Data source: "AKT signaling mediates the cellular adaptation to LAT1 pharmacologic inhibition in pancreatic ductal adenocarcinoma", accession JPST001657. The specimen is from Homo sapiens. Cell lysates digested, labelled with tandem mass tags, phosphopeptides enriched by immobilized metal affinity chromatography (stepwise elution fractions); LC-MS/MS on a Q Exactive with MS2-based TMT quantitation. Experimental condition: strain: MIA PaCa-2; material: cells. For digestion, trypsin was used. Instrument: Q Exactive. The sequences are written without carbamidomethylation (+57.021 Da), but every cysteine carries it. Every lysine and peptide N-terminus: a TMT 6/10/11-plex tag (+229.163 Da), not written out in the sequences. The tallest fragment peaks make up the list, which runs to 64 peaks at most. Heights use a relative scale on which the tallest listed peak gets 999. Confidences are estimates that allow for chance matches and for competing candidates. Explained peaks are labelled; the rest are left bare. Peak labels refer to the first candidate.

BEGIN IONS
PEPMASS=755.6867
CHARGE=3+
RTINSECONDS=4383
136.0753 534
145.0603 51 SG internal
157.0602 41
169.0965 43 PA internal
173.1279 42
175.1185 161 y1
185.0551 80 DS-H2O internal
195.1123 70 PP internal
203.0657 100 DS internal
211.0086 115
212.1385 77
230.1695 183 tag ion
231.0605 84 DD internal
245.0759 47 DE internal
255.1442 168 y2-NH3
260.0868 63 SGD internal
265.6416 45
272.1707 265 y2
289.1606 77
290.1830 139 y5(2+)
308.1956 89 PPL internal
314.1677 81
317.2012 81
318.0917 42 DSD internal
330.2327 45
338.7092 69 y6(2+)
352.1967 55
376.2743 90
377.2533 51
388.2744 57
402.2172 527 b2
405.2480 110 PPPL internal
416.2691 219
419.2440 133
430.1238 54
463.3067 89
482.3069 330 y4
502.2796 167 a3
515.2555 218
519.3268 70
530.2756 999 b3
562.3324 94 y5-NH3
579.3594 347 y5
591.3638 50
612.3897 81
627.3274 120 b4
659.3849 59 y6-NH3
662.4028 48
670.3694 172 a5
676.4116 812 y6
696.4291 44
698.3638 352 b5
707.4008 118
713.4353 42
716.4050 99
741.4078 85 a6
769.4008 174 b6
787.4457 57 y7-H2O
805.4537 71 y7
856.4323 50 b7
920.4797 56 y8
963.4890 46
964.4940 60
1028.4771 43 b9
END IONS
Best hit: GDQPAASGDSDDDEPPPLPR
Confidence in the match: 0.99
Could also be: none
Mods: only the fixed ones; Calculated mass: 2264.0396 Da; Error: -0.6 ppm; Intensity explained: 69%; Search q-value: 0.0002; Species: Homo sapiens; Precursor neutral mass: 2264.038 Da; Stretches of unproven order: G1-D2, G8-D9, S10-D12, P17-L18